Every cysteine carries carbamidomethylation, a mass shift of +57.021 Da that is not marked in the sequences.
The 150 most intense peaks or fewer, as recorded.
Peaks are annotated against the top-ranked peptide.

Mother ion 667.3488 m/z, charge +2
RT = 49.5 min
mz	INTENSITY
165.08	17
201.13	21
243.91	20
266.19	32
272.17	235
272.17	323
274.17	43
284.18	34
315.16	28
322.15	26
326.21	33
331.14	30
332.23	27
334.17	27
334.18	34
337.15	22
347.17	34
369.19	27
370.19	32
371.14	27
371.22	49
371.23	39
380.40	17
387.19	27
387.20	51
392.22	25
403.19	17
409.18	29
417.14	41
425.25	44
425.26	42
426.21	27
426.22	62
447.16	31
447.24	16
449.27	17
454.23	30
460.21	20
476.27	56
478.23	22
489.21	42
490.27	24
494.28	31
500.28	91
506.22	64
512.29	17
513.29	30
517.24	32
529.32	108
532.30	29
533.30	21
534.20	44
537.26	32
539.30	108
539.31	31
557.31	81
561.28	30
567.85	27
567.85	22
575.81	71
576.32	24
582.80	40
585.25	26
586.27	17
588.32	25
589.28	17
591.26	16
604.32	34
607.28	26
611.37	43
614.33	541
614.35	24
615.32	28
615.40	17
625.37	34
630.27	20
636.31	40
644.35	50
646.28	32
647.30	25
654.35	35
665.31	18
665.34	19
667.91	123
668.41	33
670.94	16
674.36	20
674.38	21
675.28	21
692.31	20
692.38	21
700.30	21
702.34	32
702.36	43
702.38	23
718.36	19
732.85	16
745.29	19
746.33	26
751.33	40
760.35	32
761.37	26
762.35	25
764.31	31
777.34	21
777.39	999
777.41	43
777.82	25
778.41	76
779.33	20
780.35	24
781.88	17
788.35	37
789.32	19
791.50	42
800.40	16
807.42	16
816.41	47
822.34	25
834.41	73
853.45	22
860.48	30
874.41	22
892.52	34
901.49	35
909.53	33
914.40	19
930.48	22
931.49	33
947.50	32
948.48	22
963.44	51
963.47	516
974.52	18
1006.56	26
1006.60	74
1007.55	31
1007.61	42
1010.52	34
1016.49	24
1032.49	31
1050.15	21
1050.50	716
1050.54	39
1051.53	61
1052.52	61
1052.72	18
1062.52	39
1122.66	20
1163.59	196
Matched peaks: 272.17 y2 +PR, 387.20 y3 +D, 500.28 y4 +I, 614.33 y5 +N, 777.39 y6 +Y, 963.47 y7 +W, 1050.50 y8 +S, 1163.59 y9 +L, 371.23 b4, 557.31 b5 +W, 834.41 b7 +YN, 947.50 b8 +I, 1062.52 b9 +D, 369.19 y3-H2O, 760.35 y6-NH3, 1032.49 y8-H2O, 517.24 y8-NH3++, 539.30 b5-H2O, 702.36 b6-H2O, 816.41 b7-H2O, 930.48 b8-NH3, 529.32 a5, 201.13 int(LS), 506.22 int(YNID)
Putative peptide: GLLSWYNIDPR
Conf.: 99%
Chemical formula: C62H92N16O17; Monoisotopic mass: 1332.6826 Da; Share of listed intensity explained: 51%; Protein: Cell surface protein SprA (sprA, A0A3M7TB84); Residues: 862-872; Organism: Chryseobacterium nematophagum; Measured neutral mass: 1332.683 Da

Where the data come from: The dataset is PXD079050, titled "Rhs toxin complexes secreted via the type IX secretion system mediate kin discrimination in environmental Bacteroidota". The specimen is from Chryseobacterium nematophagum. Recorded for this sample: material: culture supernatant (secreted proteins); genotype: wild type; time: overnight culture; extract: TCA precipitation. The proteins underwent trypsin digestion. The mass spectrometer used for acquisition was timsTOF HT.